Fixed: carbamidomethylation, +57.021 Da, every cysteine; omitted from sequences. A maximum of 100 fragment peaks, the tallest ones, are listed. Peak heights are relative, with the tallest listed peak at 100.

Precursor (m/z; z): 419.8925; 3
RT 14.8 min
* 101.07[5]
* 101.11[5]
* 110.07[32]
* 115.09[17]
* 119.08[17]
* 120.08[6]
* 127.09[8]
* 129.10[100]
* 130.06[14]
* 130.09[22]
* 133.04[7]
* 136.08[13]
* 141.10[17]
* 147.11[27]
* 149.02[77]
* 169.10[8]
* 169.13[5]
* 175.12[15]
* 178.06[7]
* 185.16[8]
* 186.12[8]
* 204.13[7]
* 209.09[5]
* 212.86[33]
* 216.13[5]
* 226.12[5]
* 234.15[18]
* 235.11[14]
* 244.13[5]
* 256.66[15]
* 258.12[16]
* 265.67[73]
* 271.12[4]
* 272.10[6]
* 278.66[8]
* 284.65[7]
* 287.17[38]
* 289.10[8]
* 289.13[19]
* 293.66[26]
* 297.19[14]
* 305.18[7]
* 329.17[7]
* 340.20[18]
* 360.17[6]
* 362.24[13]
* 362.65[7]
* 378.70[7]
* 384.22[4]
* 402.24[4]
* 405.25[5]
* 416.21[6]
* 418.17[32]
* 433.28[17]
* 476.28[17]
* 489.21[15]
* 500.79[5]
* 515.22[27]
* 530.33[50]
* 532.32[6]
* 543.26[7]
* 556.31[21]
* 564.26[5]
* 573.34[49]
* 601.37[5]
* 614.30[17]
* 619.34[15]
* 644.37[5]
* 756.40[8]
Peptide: CKEPVAPAK[Carbamyl]SK, probability 90%
Theoretical neutral mass: 1256.6547 Da
Intensity explained: 41%
Backbone bonds with an ion: 9 of 10
Protein: Sushi, von Willebrand factor type A, EGF and pentraxin domain-containing protein 1 (DPMN_082738, A0A9D3Y9T2)
Position in protein: 3026-3036
Species: Dreissena polymorpha
Assignments: {"101.11": "imm. K", "129.10": "y1-H2O", "130.09": "y1-NH3", "133.04": "a1", "147.11": "y1", "216.13": "y2-H2O", "234.15": "y2", "258.12": "b4++", "271.12": "b2-H2O", "272.10": "b2-NH3", "278.66": "y5-NH3++", "287.17": "y5++", "289.13": "b2", "340.20": "internal PAK[Carbamyl]", "405.25": "y3", "418.17": "b3", "476.28": "y4", "515.22": "b4", "556.31": "y5-NH3", "573.34": "y5", "614.30": "b5", "644.37": "y6"}

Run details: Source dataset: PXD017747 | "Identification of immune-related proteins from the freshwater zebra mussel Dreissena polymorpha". Organism(s): Dreissena polymorpha. The proteins underwent trypsin digestion. Measurements were performed with Q Exactive HF as the instrument.